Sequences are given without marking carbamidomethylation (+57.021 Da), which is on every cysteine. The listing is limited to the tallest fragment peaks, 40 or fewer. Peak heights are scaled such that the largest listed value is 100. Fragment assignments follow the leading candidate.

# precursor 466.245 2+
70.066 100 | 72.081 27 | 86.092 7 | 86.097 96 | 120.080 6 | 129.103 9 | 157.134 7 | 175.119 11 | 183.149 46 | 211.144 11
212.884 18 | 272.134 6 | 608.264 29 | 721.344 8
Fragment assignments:
70.066	immonium P
86.097	immonium L/I
175.119	y1
183.149	a2
211.144	b2
272.134	y2-NH3
608.264	y5
721.344	y6
Putative peptide: IPLGMMNR [90%]
Chemical formula: C39H70N12O10S2 | Monoisotopic mass: 930.4779 Da | Share of listed intensity explained: 81% | Observed mass: 930.475 Da | Order not fixed by the main ion series: I1-P2, G4-N7

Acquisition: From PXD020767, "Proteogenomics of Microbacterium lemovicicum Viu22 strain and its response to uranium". Material from Microbacterium sp. LEw-1055 was analysed. Conditions of this sample: strain: Viu22. Enzymatic digestion was performed using trypsin. The spectra were recorded on Q Exactive HF.